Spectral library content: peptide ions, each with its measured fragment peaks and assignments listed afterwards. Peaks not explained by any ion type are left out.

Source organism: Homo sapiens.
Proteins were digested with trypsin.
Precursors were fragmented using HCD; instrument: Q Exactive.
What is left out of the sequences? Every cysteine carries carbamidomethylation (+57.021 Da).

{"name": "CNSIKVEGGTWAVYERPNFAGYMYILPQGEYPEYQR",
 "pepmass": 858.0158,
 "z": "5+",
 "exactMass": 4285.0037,
 "mass_to_charge": [1397.649,1379.661,1316.120,1266.577,1250.598,1169.061,1160.554,1046.498,1041.465,984.442,925.949,855.401,702.351,701.844,692.337,690.335,652.308,633.792,625.283,616.790,576.257,575.245,466.242,412.184,346.672,283.141,275.081,226.119,198.124,175.119,159.092,136.076],
 "height": [8,6,16,71,24,29,5,5,28,5,4,15,5,4,31,5,7,49,7,5,4,4,5,10,6,7,4,20,5,4,15,100],
 "assignment": ["b24²⁺","y11","b23²⁺","y10","b22²⁺","b21²⁺","b21-NH3²⁺","b10","y8","y7","b16²⁺","y6","b13²⁺ isotope","b13²⁺","y5","y11²⁺","b12²⁺","y10²⁺","y10-NH3²⁺","b11²⁺","y9-H2O²⁺","PQGEY internal","y3","PQGE internal","y5²⁺","PQG internal","b2","PQ internal","PQ-CO internal","y1","Imm-W","Imm-Y"]}
Certainty: almost certain, 99%

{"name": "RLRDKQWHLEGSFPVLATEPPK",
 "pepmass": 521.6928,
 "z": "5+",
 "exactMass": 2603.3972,
 "mass_to_charge": [925.494,827.435,818.429,755.429,753.901,744.895,642.346,624.337,617.346,584.310,571.308,560.810,551.959,541.326,502.936,473.926,470.262,452.252,341.219,271.164,244.166,147.113,129.102],
 "height": [8,36,6,35,16,27,37,7,8,17,18,6,53,5,43,11,5,7,100,23,23,6,9],
 "assignment": ["b15²⁺","b13²⁺","b13-H2O²⁺","y7","b12²⁺","b12-H2O²⁺","y6","y6-H2O","b9²⁺","b14³⁺","y5","b8²⁺","b13³⁺","b4","b12³⁺","b11³⁺","y4","y4-H2O","y3","b4²⁺","y2","y1","y1-H2O"]}
Certainty: almost certain, 99%

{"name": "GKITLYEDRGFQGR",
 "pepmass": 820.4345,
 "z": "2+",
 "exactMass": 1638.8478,
 "mass_to_charge": [1465.753,1437.721,1324.634,1223.580,1110.497,947.427,920.477,835.413,818.393,811.924,811.426,728.375,727.877,720.391,703.371,676.404,671.332,564.289,513.340,495.332,418.211,400.254,382.245,299.208,281.197,215.140,187.144,186.124,175.119,169.097],
 "height": [8,27,39,27,45,19,33,17,15,100,49,8,7,58,23,8,29,46,16,7,19,20,9,43,37,14,7,90,54,6],
 "assignment": ["b13","y12-NH3","y11-NH3","y10-NH3","y9-NH3","y8-NH3","b8","y7","y7-NH3","parent-NH3²⁺","parent-H2O²⁺","y12²⁺ isotope","y12²⁺","y6","y6-NH3","b6","y11²⁺","y5","b5","b5-H2O","y7²⁺","b4","b4-H2O","b3","b3-H2O","IT internal","IT-CO internal","b2","y1","b2-NH3"]}
Certainty: almost certain, 99%

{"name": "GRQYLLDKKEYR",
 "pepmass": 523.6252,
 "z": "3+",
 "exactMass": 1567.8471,
 "mass_to_charge": [974.542,951.524,846.447,838.442,731.423,723.417,703.429,618.337,616.348,595.320,590.343,578.293,517.620,505.252,477.260,476.267,467.225,419.724,362.211,353.698,342.190,338.183,298.164,289.651,244.129,214.130,197.104,175.119,158.093,136.076],
 "height": [13,16,96,41,27,24,16,59,11,100,21,9,25,50,8,9,60,12,69,22,13,60,13,7,11,10,10,36,9,47],
 "assignment": ["b8","y7","b7","y6","b6","y5","a6","b5","b10²⁺","y4","a5","y4-NH3","parent-H2O³⁺","b4","a4","y7²⁺","y3","y6²⁺","y5²⁺","y5-NH3²⁺","b3","y2","y4²⁺","y4-NH3²⁺","DK internal","b2","b2-NH3","y1","y1-NH3","Imm-Y"]}
Certainty: almost certain, 99%